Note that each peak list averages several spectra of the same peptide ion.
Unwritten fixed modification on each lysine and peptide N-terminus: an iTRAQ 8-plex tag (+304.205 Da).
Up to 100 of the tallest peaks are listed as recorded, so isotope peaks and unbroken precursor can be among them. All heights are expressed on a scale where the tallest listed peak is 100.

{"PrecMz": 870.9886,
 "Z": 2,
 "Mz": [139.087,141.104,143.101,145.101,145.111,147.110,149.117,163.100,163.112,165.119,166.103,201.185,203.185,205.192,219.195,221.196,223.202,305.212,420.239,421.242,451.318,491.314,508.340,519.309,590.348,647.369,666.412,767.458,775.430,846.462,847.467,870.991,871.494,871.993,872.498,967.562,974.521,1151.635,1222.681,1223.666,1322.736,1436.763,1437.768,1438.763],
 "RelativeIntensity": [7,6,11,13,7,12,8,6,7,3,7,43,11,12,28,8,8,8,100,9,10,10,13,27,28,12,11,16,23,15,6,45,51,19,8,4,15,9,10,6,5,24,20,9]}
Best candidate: DVAGQAQTGTGK
Est. probability: 99%
Next best: n/a
Modifications: only the fixed ones
Formula: C59[13C]14H125N21[15N]2O25
Calculated monoisotopic mass: 1739.9627 Da
Bonds covered: 10 of 11
From protein: ATP-dependent RNA helicase RhlB (rhlB, P0A8J8)
Location: 48-59
Taxon: Escherichia coli
Residues the ladder does not order: G9-T10
Peak identities:
  305.212 intact tag
  420.239 b(1)
  421.242 b(1) 13C
  451.318 y(1)
  491.314 a(2)
  508.340 y(2)
  519.309 b(2)
  590.348 b(3)
  647.369 b(4)
  666.412 y(4)
  767.458 y(5)
  775.430 b(5)
  846.462 b(6)
  847.467 b(6) 13C
  870.991 precursor²⁺
  871.494 precursor²⁺ 13C
  871.993 precursor²⁺ 13C2
  872.498 precursor²⁺ 13C3
  974.521 b(7)
  1151.635 y(9)
  1222.681 y(10)
  1223.666 y(10) 13C

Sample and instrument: Species of origin: Escherichia coli. Fragmentation was carried out by HCD.